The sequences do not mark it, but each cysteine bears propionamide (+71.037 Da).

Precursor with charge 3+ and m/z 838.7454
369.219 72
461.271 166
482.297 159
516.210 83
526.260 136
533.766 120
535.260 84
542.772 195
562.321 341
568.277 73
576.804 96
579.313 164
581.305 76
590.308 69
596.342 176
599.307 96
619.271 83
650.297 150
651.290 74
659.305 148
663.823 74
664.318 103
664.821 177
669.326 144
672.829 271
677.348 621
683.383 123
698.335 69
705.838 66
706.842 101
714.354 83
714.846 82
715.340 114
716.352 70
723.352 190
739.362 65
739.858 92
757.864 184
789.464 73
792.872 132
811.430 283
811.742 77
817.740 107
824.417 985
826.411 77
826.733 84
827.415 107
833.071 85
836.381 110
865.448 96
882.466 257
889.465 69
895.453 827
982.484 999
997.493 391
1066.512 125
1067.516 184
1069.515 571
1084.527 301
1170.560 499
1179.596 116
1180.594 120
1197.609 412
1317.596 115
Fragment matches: 461.271 (y4), 562.321 (y5), 677.348 (y6), 824.417 (y7), 895.453 (y8), 982.484 (y9), 1069.515 (y10), 535.260 (y10^2), 1170.560 (y11), 827.415 (b7), 672.829 (b12^2), 723.352 (b13^2), 526.260 (y10-H2O^2), 663.823 (b12-H2O^2), 664.318 (b12-NH3^2), 714.354 (b13-H2O^2), 714.846 (b13-NH3^2), 757.864 (b14-H2O^2), 833.071 (p-NH3^3)
Top hit: LK[Formyl]DLNSQADSLMTSSAFDTSQVK
Assignment confidence: outside chance
Not ruled out: LKDLNS[Formyl]QADSLMTSSAFDTSQVK (outside chance)
Positional isomers that this scan does not fully resolve.
Precursor neutral mass: 2513.214 Da

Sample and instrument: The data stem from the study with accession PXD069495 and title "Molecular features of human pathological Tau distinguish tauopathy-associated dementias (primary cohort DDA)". Taxonomy: Homo sapiens. Conditions of this sample: material: cerebral cortex; clinical group: Alzheimer disease; extract: sarkosyl-insoluble fraction. Proteins were cut into peptides with trypsin. MS used: timsTOF Pro.